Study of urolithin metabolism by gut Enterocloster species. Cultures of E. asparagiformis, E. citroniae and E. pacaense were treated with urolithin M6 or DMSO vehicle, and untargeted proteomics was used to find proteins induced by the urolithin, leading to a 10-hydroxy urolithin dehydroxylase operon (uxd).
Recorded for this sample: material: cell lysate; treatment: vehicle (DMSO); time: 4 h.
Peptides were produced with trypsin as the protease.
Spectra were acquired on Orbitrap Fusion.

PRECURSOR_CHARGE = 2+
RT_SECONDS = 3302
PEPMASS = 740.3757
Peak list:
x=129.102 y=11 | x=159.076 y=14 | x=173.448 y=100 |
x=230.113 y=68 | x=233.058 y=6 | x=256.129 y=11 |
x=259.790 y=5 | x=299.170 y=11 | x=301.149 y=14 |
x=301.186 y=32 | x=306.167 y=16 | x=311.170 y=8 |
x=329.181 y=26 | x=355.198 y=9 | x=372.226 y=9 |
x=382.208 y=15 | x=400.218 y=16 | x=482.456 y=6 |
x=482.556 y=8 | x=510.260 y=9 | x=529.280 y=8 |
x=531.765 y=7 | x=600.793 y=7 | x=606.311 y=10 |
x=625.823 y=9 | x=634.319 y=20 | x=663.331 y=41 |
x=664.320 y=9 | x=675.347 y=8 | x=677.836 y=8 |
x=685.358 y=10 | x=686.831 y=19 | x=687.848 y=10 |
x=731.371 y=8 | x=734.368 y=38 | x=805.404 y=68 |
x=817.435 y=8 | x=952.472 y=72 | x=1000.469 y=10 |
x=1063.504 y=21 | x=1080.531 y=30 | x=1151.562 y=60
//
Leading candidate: TGAVAQFAAGGK[+58.0055]DTK, 0.25 or TGAVAQFAAGGKDTK[+58.0055], 0.10 or something else, 0.65
The doubt is over which residue is modified.
Ion assignments (top candidate): y1-H2O 129.102 | b2 159.076 | b3 230.113 | int. VAQ 299.170 | int. GGK[+58.0055] 301.149 | a4 301.186 | b4-H2O 311.170 | b4 329.181 | a5 372.226 | b5-H2O 382.208 | b5 400.218 | b6-H2O 510.260 | y10-H2O++ 531.765 | y5 606.311 | y12++ 625.823 | y6 663.331 | b7 675.347 | precursor-H2O++ 731.371 | y7 734.368 | y8 805.404 | y9 952.472 | y10-NH3 1063.504 | y10 1080.531 | y11 1151.562